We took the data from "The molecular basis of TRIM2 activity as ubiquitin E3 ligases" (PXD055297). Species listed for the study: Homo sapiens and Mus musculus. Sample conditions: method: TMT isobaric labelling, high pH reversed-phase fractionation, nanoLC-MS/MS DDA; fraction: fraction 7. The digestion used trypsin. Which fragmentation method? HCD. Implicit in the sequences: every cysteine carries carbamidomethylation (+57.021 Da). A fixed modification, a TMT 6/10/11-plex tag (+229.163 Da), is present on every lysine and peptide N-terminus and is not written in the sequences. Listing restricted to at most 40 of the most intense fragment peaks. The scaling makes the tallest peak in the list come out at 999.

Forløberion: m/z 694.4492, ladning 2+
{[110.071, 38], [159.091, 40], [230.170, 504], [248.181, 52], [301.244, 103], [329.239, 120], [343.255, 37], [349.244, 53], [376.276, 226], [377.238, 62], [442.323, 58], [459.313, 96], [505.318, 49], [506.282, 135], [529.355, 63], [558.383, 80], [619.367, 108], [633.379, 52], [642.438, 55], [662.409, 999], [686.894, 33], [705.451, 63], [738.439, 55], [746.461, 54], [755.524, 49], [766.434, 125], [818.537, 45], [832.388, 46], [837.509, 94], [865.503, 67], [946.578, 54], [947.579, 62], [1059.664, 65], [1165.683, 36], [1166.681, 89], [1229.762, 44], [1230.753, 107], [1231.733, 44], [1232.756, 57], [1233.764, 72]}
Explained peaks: 376.276 is y1 +K, 505.318 is y2 +E, 633.379 is y3 +Q, 746.461 is y4 +L, 946.578 is y6 +SL, 1059.664 is y7 +L, 329.239 is b1 +V, 442.323 is b2 +L, 529.355 is b3 +S, 642.438 is b4 +L, 755.524 is b5 +L, 301.244 is a1, 230.170 is tag ion, 947.579 is y6 isotope
Sequence: VLSLLQEK
Confidence in the match: confident
Modified residues: only the fixed ones
Chemical formula: C58[13C]8H116N12[15N]2O17
Precursor mass error: -1.0 ppm
Cleavages seen: 7 of 7
Precursor neutral mass: 1386.884 Da
Peptide ends: one end was not made by the enzyme